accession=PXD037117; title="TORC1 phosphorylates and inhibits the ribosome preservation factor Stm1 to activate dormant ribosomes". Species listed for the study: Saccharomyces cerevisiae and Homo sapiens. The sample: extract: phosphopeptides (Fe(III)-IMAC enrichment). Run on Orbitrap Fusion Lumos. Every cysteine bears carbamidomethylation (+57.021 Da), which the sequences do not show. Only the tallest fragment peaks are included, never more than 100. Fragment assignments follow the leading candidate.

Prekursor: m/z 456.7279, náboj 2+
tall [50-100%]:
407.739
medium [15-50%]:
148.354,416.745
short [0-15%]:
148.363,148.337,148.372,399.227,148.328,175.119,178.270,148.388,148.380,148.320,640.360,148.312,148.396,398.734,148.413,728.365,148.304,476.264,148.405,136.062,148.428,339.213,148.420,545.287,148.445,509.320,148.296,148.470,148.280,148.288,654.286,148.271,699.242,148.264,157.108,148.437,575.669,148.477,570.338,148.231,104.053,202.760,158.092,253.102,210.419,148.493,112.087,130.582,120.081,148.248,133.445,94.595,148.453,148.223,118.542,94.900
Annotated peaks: parent-H3PO4++ 407.739 | y1 175.119 | b6-H3PO4 640.360 | y4 476.264 | b3-H3PO4 339.213 | y5-H3PO4 545.287 | b5-H3PO4 509.320 | y1-H2O 157.108 | immonium M 104.053 | y1-NH3 158.092 | immonium R-NH3 112.087
Matches:
1. RLS(+79.97)GIMR [almost certain]
Mods: phosphorylation on S3 | Calculated monoisotopic mass: 911.4412 Da | Precursor error: +0.0 ppm | Neutral mass: 911.441 Da | Stretches of unproven order: R1-S3, G4-M6